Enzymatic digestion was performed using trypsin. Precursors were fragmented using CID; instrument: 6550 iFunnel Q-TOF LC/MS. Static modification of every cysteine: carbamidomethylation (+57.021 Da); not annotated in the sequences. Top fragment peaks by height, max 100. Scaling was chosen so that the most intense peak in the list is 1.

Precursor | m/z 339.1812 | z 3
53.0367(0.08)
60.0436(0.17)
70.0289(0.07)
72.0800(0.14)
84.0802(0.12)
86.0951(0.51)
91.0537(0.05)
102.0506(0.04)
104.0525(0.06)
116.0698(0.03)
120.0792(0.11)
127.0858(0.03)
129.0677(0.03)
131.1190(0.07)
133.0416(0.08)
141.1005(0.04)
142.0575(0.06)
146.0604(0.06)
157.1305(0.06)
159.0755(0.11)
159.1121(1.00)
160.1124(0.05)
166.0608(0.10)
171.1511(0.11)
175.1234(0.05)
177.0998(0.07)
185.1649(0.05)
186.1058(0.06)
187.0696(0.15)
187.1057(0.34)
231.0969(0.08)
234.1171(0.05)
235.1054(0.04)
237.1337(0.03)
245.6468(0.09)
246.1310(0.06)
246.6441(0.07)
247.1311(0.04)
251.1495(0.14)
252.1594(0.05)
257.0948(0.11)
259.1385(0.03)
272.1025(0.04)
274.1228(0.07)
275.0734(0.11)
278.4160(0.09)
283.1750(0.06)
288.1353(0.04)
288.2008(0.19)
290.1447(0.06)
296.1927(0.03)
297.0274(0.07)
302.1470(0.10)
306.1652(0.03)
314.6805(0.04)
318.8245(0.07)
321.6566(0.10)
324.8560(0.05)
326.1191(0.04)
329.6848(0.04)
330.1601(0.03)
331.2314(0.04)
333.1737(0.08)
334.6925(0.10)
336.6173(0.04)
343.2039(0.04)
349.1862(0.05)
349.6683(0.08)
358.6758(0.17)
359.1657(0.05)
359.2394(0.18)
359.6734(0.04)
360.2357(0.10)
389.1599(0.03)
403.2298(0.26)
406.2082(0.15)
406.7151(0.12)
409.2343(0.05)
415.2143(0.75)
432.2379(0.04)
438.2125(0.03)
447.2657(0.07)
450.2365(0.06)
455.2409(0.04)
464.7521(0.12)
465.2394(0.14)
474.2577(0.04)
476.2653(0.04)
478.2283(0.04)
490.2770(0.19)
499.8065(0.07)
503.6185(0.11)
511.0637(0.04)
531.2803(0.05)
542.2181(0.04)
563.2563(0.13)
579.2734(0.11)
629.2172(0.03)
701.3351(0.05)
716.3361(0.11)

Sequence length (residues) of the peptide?
9 residues.

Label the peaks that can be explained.
y3 at 349.1862, y4 at 478.2283, y5 at 579.2734, y5^2 at 290.1447, y6 at 716.3361, y6^2 at 358.6758, y7^2 at 415.2143, y8^2 at 464.7521, b2 at 187.1057, y6-H2O^2 at 349.6683, y7-H2O^2 at 406.2082, a1 at 60.0436, a2 at 159.1121, p-H2O^3 at 333.1737, imm(V) at 72.0800, imm(K-NH3) at 84.0802, imm(L/I) at 86.0951, imm(M) at 104.0525

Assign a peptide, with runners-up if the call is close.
{"SVLHTEMAK": "strong, 95%"}

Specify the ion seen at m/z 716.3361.
At m/z 716.3361: y6, corresponding to the last 6 residues (HTEMAK), charge 1+.

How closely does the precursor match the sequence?
Calculated m/z: 339.1795; error: +4.9 ppm.